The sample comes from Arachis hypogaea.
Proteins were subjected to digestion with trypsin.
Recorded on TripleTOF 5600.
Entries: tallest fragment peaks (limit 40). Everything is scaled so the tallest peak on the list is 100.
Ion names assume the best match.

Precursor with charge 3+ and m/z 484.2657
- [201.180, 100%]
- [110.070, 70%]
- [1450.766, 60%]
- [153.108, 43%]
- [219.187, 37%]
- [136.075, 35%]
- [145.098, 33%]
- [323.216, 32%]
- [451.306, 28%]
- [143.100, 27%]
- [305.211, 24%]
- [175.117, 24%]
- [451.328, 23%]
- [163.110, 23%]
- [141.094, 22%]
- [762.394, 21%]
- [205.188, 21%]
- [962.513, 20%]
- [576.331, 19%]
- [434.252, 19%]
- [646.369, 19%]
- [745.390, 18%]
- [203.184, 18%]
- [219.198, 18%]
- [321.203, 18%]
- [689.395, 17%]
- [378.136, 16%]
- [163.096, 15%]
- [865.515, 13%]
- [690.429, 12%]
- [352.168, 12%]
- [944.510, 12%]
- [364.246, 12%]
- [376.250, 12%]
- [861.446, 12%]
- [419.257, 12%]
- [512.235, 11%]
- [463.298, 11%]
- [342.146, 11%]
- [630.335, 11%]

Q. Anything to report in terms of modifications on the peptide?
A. Yes, this peptide has an iTRAQ 8-plex tag on the N-terminus.

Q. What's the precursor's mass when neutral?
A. Evaluating 3 × (m/z − 1.00728) gives 1449.775 Da.

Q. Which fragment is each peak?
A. 175.117 is y1 | 689.395 is y6 | 861.446 is y8 | 434.252 is b1 | 762.394 is b4 | 962.513 is b6 | 745.390 is b4-NH3 | 944.510 is b6-H2O | 630.335 is b9-NH3++ | 305.211 is whole tag

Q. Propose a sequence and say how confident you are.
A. (itraq8)-ERGDISINSR 99%

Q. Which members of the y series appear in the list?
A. y1, y6 and y8.

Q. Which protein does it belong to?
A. Pre-mRNA-processing protein 40C (Ahy_A02g007000, A0A445EBD0), residues 740 to 749 (not unique: other genes encoding it, 1).